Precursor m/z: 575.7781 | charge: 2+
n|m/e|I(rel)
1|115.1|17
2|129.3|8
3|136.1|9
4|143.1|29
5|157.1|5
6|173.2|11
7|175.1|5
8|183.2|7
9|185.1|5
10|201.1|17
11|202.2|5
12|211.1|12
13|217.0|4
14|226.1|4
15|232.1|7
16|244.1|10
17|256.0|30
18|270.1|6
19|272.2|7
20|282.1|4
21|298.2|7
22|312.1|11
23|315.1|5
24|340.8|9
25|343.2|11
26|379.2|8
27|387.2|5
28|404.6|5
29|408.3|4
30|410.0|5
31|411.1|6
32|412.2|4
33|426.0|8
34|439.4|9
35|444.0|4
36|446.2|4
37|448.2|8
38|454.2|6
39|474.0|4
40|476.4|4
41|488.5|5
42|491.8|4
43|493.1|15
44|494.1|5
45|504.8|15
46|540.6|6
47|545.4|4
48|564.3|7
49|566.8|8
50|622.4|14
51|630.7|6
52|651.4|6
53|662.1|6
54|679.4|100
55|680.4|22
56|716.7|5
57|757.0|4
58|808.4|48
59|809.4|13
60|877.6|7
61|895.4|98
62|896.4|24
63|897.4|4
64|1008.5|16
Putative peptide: AALSEGENFGR (0.99)
Modifications: none | Calculated monoisotopic mass: 1149.5415 Da | Explained intensity: 63% | Bonds covered: 9 of 10 | Protein match: Arginine--tRNA ligase (argS, A9W7L3) | Position in protein: 105-115 | Species: Methylorubrum extorquens | Stretches of unproven order: none
Ion assignments: 115.1 = a2, 143.1 = b2, 157.1 = y1-18, 175.1 = y1, 232.1 = y2, 343.2 = b4, 379.2 = y3, 439.4 = y8-18^2, 448.2 = y8^2, 454.2 = b5-18, 493.1 = y4, 494.1 = y4+i, 504.8 = y9^2, 566.8 = parent-18^2, 622.4 = y5, 679.4 = y6, 680.4 = y6+i, 808.4 = y7, 809.4 = y7+i, 895.4 = y8, 896.4 = y8+i, 1008.5 = y9

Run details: The sample was sourced from Methylorubrum extorquens PA1. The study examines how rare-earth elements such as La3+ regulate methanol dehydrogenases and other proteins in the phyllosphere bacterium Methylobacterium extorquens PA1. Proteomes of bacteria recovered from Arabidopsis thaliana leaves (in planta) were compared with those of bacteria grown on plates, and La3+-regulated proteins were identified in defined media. Sample conditions: strain: PA1; material: bacterial cells. Proteolytic enzyme: trypsin. How were the spectra acquired? On Orbitrap Fusion, using HCD. Low-resolution MS/MS; allow 0.5 m/z on fragment masses.